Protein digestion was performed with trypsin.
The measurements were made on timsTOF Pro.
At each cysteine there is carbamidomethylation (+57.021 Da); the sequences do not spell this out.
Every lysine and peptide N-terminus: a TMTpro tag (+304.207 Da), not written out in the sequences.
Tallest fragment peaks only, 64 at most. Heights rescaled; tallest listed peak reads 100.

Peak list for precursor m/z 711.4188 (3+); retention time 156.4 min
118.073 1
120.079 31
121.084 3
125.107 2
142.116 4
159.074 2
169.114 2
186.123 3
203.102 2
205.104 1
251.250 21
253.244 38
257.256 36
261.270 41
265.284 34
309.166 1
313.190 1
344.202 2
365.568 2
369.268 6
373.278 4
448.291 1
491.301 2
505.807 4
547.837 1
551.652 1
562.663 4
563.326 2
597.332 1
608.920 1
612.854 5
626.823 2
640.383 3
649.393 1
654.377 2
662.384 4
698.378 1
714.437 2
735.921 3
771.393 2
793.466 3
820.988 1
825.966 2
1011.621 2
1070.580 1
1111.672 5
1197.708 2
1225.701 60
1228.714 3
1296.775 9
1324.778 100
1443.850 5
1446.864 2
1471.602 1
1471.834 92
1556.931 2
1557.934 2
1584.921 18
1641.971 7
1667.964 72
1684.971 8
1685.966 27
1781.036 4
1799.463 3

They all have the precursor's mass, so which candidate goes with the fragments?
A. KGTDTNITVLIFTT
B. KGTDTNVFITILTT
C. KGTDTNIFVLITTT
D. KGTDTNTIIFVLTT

Which one? B, KGTDTNVFITILTT.

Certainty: 99%
Assigned peaks: 369.27 = b1++, 448.29 = b3++, 505.81 = b4++, 1111.67 = b5, 1225.70 = b6, 1324.78 = b7, 1471.83 = b8, 1584.92 = b9, 1685.97 = b10, 203.10 = y2-H2O, 654.38 = b7-NH3++, 1667.96 = b10-H2O, 1781.04 = b11-H2O, 1197.71 = a6, 1296.78 = a7, 1443.85 = a8, 1556.93 = a9, 120.08 = F immonium, 121.08 = F immonium iso1, 1557.93 = a9 iso1